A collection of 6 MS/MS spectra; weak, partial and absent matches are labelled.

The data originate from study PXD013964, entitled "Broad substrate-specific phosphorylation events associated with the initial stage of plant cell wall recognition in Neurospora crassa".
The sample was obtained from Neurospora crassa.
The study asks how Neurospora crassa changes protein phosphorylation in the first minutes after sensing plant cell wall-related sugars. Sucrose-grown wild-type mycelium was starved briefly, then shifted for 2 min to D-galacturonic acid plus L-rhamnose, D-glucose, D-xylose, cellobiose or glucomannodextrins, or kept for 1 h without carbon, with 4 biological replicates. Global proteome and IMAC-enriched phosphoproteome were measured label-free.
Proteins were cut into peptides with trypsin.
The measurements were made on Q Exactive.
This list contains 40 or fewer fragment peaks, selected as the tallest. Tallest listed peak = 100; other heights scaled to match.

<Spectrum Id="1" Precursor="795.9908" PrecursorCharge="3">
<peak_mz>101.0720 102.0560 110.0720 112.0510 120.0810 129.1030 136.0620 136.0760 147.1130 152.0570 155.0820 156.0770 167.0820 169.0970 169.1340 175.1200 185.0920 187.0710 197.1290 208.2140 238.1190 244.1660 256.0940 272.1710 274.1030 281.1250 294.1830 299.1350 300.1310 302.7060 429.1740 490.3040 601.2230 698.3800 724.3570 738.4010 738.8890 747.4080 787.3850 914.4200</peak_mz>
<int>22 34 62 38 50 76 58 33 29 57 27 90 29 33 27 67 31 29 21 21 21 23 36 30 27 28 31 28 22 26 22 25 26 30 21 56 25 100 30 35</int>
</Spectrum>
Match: EGSADPTVFRDES[Phospho]AEIGDEGSH with an M+1 precursor
Estimated probability: 65%
Next best: EGSADPT[Phospho]VFRDESAEIGDEGSH with an M+1 precursor (prob. 25%)
Ions assigned (best match): 156.0770 is y1 | 110.0720 is imm. H | 120.0810 is imm. F | 256.0940 is b3-H2O | 914.4200 is y17-H3PO4²⁺ | 102.0560 is a1 | 187.0710 is b2 | 274.1030 is b3 | 601.2230 is y6 | 429.1740 is y4 | 300.1310 is y3

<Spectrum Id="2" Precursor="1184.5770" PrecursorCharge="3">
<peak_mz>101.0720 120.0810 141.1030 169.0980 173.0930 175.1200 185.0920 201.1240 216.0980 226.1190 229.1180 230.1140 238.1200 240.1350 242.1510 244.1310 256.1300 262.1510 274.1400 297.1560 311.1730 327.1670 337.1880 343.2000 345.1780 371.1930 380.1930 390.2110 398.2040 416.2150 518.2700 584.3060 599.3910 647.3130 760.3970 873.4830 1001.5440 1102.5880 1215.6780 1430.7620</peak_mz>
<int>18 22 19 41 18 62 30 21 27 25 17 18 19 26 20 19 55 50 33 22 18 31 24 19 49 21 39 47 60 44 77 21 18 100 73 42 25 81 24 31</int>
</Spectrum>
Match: TTAAAPAPASTAS[Phospho]PSSGNVEASLSQITQLLEQQSR with an M+2 precursor
Estimated probability: 45%
Next best: TTAAAPAPASTASPSSGNVEAS[Phospho]LSQITQLLEQQSR with an M+2 precursor (prob. 15%); TTAAAPAPAS[Phospho]TASPSSGNVEASLSQITQLLEQQSR with an M+2 precursor (prob. 10%); TTAAAPAPAST[Phospho]ASPSSGNVEASLSQITQLLEQQSR with an M+2 precursor (prob. 5%)
Ions assigned (best match): 647.3130 is y5 | 1102.5880 is y9 | 518.2700 is y4 | 760.3970 is y6 | 175.1200 is y1 | 398.2040 is b5-H2O | 256.1300 is b3-H2O | 262.1510 is y2 | 345.1780 is b4 | 390.2110 is y3 | 416.2150 is b5 | 873.4830 is y7 | 169.0980 is int(AP) | 274.1400 is b3 | 327.1670 is b4-H2O | 1430.7620 is y12 | 185.0920 is b2-H2O | 216.0980 is int(SQ) | 240.1350 is int(AAP) | 226.1190 is int(TAA-H2O) | 1001.5440 is y8 | 1215.6780 is y10 | 337.1880 is int(APAP) | 371.1930 is int(LEQ) | 584.3060 is b7 | 201.1240 is int(SL) | 242.1510 is int(QI) | 141.1030 is int(AP-CO) | 244.1310 is int(TAA) | 343.2000 is int(QIT) | 230.1140 is int(TQ) | 311.1730 is int(AAAP) | 101.0720 is imm. Q | 173.0930 is int(TA) | 229.1180 is int(VE)

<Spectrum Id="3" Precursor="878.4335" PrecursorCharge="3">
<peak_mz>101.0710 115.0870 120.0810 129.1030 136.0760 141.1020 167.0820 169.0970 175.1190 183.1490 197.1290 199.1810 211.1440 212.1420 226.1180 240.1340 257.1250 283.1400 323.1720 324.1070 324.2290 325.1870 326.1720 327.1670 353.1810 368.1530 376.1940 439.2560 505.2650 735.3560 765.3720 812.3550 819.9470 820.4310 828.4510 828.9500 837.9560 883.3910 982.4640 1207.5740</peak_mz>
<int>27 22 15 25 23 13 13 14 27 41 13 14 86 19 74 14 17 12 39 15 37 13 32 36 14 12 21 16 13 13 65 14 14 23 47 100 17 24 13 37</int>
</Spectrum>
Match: KPSALAST[Phospho]PGLPPQPQVAFSSDNSR with an M+1 precursor
Estimated probability: 30%
Next best: KPSALAS[Phospho]TPGLPPQPQVAFSSDNSR with an M+1 precursor (prob. 30%); KPS[Phospho]ALASTPGLPPQPQVAFSSDNSR with an M+1 precursor (prob. 25%)
Ions assigned (best match): 765.3720 is y14²⁺ | 323.1720 is int(PPQ) | 1207.5740 is y11 | 101.0710 is imm. Q | 175.1190 is y1 | 883.3910 is y8 | 376.1940 is y3 | 120.0810 is imm. F | 812.3550 is y7 | 325.1870 is int(PQV) | 982.4640 is y9

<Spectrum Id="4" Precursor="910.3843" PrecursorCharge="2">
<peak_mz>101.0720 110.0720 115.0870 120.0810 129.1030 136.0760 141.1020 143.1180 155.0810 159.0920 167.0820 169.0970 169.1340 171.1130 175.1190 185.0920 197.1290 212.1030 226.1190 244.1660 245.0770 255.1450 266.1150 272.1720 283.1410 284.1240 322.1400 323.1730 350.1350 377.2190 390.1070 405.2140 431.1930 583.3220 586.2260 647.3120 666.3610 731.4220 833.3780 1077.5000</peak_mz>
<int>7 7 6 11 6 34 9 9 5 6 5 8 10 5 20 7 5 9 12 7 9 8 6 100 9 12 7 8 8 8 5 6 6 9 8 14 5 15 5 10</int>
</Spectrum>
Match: S[Phospho]VDEPSYTFMPVDPR
Estimated probability: 70%
Next best: SVDEPSY[Phospho]TFMPVDPR (prob. 5%); SVDEPSYT[Phospho]FMPVDPR (prob. 5%)
Ions assigned (best match): 272.1720 is y2 | 136.0760 is imm. Y | 175.1190 is y1 | 284.1240 is b3-H3PO4 | 120.0810 is imm. F | 169.1340 is int(PV-CO) | 245.0770 is int(DE) | 583.3220 is y5 | 255.1450 is y2-NH3 | 169.0970 is b2-H3PO4 | 185.0920 is int(PS) | 197.1290 is int(PV) | 167.0820 is int(PS-H2O)

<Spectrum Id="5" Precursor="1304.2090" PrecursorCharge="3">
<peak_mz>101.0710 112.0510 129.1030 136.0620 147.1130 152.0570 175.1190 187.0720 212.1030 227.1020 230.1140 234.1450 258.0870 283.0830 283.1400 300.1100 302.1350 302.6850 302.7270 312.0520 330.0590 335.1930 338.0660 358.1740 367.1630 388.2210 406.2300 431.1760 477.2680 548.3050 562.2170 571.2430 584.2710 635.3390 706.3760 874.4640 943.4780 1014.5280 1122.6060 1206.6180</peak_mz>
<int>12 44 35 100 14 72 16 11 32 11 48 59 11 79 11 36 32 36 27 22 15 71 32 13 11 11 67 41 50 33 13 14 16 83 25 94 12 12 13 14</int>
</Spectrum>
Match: SDVEMADASAAQT[Phospho]PAPESAAQTQQTDDAS[Phospho]PAASAAATSK with an M+2 precursor
Estimated probability: 40%
Next best: SDVEMADAS[Phospho]AAQTPAPESAAQTQQTDDAS[Phospho]PAASAAATSK with an M+2 precursor (prob. 40%)
Ions assigned (best match): 874.4640 is y10 | 635.3390 is y7 | 335.1930 is y3 | 406.2300 is y4 | 234.1450 is y2 | 477.2680 is y5 | 230.1140 is int(QT) | 431.1760 is b4 | 129.1030 is y1-H2O | 548.3050 is y6 | 212.1030 is int(QT-H2O) | 302.1350 is b3 | 706.3760 is y8 | 584.2710 is int(PESAAQ) | 147.1130 is y1 | 562.2170 is b5 | 358.1740 is int(QTQ) | 1014.5280 is y12-H3PO4 | 101.0710 is imm. Q | 943.4780 is y11-H3PO4 | 227.1020 is int(PE) | 187.0720 is int(AD) | 388.2210 is y4-H2O

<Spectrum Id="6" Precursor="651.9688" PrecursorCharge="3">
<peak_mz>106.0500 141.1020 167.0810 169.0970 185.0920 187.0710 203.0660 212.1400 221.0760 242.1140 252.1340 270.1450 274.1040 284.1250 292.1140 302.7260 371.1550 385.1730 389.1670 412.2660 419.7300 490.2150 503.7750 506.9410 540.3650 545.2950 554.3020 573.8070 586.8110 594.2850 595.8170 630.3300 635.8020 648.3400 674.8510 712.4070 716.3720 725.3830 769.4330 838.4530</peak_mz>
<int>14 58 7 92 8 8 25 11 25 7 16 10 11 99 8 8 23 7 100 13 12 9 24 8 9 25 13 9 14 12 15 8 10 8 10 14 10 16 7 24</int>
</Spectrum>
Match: SPMPVS[Phospho]PAVRAPDYWLS with an M+1 precursor
Estimated probability: 30%
Next best: S[Phospho]PMPVSPAVRAPDYWLS with an M+1 precursor (prob. 10%)
Ions assigned (best match): 106.0500 is y1 | 586.8110 is b12-H3PO4²⁺ | 635.8020 is b12²⁺ | 185.0920 is b2 | 167.0810 is b2-H2O